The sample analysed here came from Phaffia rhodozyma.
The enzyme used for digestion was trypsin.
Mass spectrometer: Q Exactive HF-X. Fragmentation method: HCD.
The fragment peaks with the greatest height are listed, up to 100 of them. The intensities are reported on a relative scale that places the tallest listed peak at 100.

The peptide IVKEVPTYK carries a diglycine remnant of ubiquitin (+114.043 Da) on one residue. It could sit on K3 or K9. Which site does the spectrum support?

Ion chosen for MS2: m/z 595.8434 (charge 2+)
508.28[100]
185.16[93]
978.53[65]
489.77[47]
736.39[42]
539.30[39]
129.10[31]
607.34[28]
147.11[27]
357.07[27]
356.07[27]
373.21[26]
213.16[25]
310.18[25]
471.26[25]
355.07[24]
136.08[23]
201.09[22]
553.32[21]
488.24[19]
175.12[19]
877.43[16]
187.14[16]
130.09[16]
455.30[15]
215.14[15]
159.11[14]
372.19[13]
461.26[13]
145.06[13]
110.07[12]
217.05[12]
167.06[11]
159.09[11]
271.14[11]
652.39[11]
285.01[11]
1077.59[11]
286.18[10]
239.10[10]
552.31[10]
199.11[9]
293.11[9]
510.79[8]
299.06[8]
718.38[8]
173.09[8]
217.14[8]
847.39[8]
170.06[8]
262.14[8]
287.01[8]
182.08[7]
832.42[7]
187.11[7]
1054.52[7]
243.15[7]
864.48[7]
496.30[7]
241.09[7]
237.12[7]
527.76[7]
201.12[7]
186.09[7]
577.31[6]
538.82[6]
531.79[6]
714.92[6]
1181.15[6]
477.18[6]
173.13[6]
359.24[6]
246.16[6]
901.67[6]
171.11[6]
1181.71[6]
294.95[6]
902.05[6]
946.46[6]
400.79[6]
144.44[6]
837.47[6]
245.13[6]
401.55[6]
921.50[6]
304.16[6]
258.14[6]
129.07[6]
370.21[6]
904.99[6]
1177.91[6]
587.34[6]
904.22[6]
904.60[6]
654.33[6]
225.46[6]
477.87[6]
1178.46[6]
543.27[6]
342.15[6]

IVK(gg)EVPTYK, modified at K3. K3 accounts for y4 at 508.28, y5 at 607.34 and y6 at 736.39, which K9 cannot do.

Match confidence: almost certain, 99%
Fragment annotation: y1-H2O = 129.10 | y1-NH3 = 130.09 | immonium Y = 136.08 | y1 = 147.11 | internal PT-CO = 171.11 | a2 = 185.16 | internal PT = 199.11 | b2 = 213.16 | y2 = 310.18 | internal K(gg)E = 372.19 | b3 = 455.30 | internal VK(gg)E = 471.26 | y7²⁺ = 489.77 | y4 = 508.28 | y8²⁺ = 539.30 | y5 = 607.34 | y6-H2O = 718.38 | y6 = 736.39 | b7-NH3 = 864.48 | y7 = 978.53 | y8 = 1077.59